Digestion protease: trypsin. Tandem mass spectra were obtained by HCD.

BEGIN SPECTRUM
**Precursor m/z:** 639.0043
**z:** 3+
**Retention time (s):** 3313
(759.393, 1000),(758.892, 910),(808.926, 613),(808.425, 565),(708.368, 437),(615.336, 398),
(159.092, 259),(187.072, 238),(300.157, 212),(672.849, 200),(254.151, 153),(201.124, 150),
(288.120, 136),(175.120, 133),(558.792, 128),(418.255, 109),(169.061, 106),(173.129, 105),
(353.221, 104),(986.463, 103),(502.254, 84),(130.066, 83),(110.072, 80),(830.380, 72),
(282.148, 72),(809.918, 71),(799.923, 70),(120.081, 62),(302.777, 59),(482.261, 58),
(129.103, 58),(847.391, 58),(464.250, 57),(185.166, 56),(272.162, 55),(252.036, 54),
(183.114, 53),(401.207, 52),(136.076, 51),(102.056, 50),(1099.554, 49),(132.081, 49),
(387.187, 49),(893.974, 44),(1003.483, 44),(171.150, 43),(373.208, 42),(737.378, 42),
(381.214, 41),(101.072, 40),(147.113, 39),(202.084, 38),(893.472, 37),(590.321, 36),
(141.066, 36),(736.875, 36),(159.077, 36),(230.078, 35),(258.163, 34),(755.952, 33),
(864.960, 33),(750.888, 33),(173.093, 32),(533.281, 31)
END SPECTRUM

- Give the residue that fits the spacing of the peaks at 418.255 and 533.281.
  Gap of 115.026 observed, consistent with residue mass 115.027 for aspartate (D).

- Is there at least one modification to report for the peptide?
  Negative.

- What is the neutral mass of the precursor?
  M = (m/z − 1.00728) × 3 = 1913.991 Da.

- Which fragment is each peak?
  a1+ 102.056, a2+ 159.077, b2-H2O+ 169.061, internal TA 173.093, internal VT-CO 173.129, y1+ 175.120, internal VT-H2O 183.114, b2+ 187.072, internal VT 201.124, a3+ 272.162, b3-H2O+ 282.148, internal TAD 288.120, b3+ 300.157, b4-H2O+ 381.214, internal VTAD 387.187, internal TADI 401.207, y3+ 418.255, b5-H2O+ 482.261, y9++ 502.254, y4+ 533.281, y10++ 558.792, y11++ 615.336, y12++ 672.849, y13++ 708.368, y14++ 758.892, y14++ M+1 759.393, y15++ 808.425, y15++ M+1 808.926, y7-NH3+ 830.380, y16++ 864.960, y17++ 893.472, y17++ M+1 893.974, y9-NH3+ 986.463, y9+ 1003.483, y10-NH3+ 1099.554

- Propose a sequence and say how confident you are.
  EGIVTADIIGVANEDSRR
Certainty: 99%

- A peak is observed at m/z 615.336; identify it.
  It is y11++ at m/z 615.336: the last 11 residues (IIGVANEDSRR), charge 2+.

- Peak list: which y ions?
  y1, y3, y4, y9, y10, y11, y12, y13, y14, y15, y16 and y17.